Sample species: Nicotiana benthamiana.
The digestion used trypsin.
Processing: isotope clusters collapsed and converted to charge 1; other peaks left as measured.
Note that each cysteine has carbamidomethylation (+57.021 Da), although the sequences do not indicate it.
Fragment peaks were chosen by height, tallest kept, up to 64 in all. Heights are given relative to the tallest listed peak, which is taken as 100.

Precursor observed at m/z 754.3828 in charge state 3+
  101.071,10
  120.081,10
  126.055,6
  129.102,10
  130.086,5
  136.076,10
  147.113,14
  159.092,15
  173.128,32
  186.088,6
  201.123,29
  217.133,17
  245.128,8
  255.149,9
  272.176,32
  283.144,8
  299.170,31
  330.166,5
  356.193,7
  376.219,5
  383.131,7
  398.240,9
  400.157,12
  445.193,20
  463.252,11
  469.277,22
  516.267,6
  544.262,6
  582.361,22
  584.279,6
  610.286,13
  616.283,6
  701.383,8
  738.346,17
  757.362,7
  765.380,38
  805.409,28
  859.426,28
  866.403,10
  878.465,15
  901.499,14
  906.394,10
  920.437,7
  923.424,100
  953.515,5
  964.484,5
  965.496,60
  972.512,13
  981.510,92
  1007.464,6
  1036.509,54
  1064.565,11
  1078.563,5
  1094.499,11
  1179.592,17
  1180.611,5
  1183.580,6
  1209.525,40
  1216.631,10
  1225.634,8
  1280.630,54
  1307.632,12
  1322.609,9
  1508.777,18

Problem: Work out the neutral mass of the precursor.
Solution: 2260.127 Da, which is the difference m/z − 1.00728 multiplied by 3.

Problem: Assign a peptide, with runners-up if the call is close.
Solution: IGQVAIGGGGGNPFLGQQM[Oxidation]STQK
Confidence: 0.99

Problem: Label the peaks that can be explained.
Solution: 101.071 (immonium Q); 120.081 (immonium F); 129.102 (y(1)-H2O+); 130.086 (y(1)-NH3+); 147.113 (y(1)+); 186.088 (internal-GQ); 217.133 (internal-PF-CO); 245.128 (internal-PF); 299.170 (b(3)+); 356.193 (internal-GQVA); 376.219 (y(3)+); 398.240 (b(4)+); 463.252 (y(4)+); 469.277 (b(5)+); 582.361 (b(6)+); 610.286 (y(5)+); 738.346 (y(6)+); 859.426 (y(8)-CH4SO+); 866.403 (y(7)+); 906.394 (y(8)-NH3+); 923.424 (y(8)+); 953.515 (a(12)+); 964.484 (b(12)-NH3+); 972.512 (y(9)-CH4SO+); 981.510 (b(12)+); 1036.509 (y(9)+); 1078.563 (b(13)+); 1183.580 (y(10)+); 1216.631 (y(11)-CH4SO+); 1225.634 (b(14)+); 1280.630 (y(11)+)

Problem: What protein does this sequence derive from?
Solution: ATP-dependent zinc metalloprotease FTSH, chloroplastic (FTSH, O82150, Nicotiana tabacum), residues 617 to 639 (not unique: other genes encoding it, 5).

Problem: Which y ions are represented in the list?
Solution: y1, y3, y4, y5, y6, y7, y8, y9, y10 and y11.